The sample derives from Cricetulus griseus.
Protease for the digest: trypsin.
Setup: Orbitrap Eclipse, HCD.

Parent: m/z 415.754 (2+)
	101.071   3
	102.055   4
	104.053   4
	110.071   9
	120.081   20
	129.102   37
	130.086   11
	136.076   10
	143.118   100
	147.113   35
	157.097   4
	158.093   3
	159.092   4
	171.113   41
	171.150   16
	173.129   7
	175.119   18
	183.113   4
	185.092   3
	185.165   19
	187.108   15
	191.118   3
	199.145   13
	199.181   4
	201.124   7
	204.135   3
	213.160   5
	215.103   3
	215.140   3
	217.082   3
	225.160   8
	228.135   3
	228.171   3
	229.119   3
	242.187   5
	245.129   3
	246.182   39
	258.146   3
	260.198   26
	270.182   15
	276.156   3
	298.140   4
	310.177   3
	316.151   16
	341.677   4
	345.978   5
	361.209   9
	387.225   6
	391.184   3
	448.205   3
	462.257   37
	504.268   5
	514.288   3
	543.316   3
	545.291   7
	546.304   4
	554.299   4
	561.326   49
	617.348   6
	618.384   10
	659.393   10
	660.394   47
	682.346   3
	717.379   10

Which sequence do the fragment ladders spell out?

The precursor at m/z 415.754, charge 2+, has a neutral mass of 829.493 Da.

y series, read from the C-terminus, starting from water plus a proton (19.018):
y1 147.113: +128.095 = K
y2 246.182: +99.069 = V
y3 361.209: +115.027 = D
y4 462.257: +101.048 = T
y5 561.326: +99.069 = V
y6 660.394: +99.068 = V
From the final y ion to the full peptide (MH+): 170.11 = tentatively A + V, or G + L/I, order unknown

The b series goes from the N-terminus, and its starting value is a proton (1.007):
b2 171.113: +170.106 = tentatively A + V, or G + L/I, order unknown
b3 270.182: +99.069 = V

These singly charged ions give only part of the sequence: {170.106}VVTDVK.

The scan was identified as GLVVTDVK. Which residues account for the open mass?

- GL: calculated 170.106, observed 170.106
The peptide's calculated mass is 829.491 Da.

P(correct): 99%
Marked peaks: 129.102 is y1-H2O, 130.086 is y1-NH3, 143.118 is a2, 147.113 is y1, 171.113 is b2, 171.150 is internal VV-CO, 173.129 is internal VT-CO, 183.113 is internal VT-H2O, 185.165 is internal LV-CO, 187.108 is internal DV-CO, 199.145 is internal VV, 201.124 is internal VT, 213.160 is internal LV, 215.103 is internal DV, 217.082 is internal TD, 228.171 is y2-H2O, 242.187 is a3, 246.182 is y2, 270.182 is b3, 298.140 is internal VTD-H2O, 316.151 is internal VTD, 361.209 is y3, 462.257 is y4, 543.316 is y5-H2O, 561.326 is y5, 660.394 is y6